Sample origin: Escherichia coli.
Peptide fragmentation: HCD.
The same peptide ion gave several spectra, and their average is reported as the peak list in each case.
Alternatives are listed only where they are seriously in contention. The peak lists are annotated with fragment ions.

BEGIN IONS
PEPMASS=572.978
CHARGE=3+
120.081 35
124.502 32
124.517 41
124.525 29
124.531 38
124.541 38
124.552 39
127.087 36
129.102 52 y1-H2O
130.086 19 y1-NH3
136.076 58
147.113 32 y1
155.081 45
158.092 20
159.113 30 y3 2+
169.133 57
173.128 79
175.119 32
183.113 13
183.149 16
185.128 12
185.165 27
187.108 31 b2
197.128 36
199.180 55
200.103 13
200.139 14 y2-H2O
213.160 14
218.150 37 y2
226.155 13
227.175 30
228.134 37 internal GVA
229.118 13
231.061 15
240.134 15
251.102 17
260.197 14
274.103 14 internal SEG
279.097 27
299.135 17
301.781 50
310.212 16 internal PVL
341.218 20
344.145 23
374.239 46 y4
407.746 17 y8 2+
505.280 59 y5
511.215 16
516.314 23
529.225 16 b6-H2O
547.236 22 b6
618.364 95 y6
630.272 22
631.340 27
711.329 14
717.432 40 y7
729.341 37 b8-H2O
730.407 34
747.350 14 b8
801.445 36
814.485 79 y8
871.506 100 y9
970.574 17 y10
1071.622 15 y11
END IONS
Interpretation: VSSSEGVTVGPVLMGVAK, 0.99
Formula: C74H129N19O25S
Theoretical neutral mass: 1715.9128 Da
Share of listed intensity explained: 41%
Source protein: NADP-dependent malic enzyme (maeB, P76558)
Position in protein: 712-729
Organism: Escherichia coli
Order taken from the database: V1-S2, S3-G6